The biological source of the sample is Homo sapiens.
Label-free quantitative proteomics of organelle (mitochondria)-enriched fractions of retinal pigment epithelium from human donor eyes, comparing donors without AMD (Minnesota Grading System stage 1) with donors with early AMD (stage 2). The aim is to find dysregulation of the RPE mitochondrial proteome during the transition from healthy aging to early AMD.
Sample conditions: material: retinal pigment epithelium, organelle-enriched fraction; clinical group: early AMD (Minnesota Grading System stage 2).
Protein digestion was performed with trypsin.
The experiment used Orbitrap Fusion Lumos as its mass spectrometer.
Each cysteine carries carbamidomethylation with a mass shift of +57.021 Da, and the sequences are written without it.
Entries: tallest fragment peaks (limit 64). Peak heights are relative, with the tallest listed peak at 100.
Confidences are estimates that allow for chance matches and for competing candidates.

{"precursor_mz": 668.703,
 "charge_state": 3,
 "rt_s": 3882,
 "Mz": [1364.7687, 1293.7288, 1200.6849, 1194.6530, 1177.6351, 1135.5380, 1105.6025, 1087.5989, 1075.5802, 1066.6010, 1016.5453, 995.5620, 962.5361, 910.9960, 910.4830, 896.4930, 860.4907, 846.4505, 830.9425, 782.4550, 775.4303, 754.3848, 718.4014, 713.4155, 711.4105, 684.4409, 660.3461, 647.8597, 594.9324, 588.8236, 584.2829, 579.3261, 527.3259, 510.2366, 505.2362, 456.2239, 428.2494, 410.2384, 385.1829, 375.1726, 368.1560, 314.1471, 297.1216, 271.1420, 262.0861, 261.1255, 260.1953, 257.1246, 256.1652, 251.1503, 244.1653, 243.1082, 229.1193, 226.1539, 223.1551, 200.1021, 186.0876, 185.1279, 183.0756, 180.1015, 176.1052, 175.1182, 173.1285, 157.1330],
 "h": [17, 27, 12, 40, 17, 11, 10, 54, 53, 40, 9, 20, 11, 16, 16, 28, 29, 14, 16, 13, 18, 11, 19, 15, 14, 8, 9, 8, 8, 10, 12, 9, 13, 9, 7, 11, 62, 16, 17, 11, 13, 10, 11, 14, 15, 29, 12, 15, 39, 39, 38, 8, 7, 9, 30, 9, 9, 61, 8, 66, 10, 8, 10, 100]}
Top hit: AIAAQNAAVQAVNAHSNILK
ID confidence: confident, 99%
Molecular formula: C86H146N28O27; Calculated monoisotopic mass: 2003.0912 Da; Intensity explained: 53%; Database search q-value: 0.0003; From protein: MICOS complex subunit MIC60 (IMMT, Q16891); Position in protein: 238-257; Protein's organism: Homo sapiens; Neutral mass: 2003.087 Da; Peptide ends: one end was not made by the enzyme; Order taken from the database: A1-I2, A4-Q5, H15-S16, N17-I18, L19-K20
Annotated peaks: a2 at 157.1330; b2 at 185.1279; int. NA at 186.0876; int. AQ at 200.1021; int. QN at 243.1082; y4(2+) at 244.1653; b3 at 256.1652; int. NAA at 257.1246; y2 at 260.1953; int. AAQ at 271.1420; int. AQN at 314.1471; int. AAQN at 385.1829; int. SNIL at 428.2494; y11-H2O(2+) at 588.8236; y6 at 711.4105; y14(2+) at 718.4014; y15(2+) at 775.4303; y7 at 782.4550; y16-NH3(2+) at 830.9425; y8 at 896.4930; y18(2+) at 910.4830; y9 at 995.5620; y10 at 1066.6010; y11-NH3 at 1177.6351; y11 at 1194.6530; y12 at 1293.7288; y13 at 1364.7687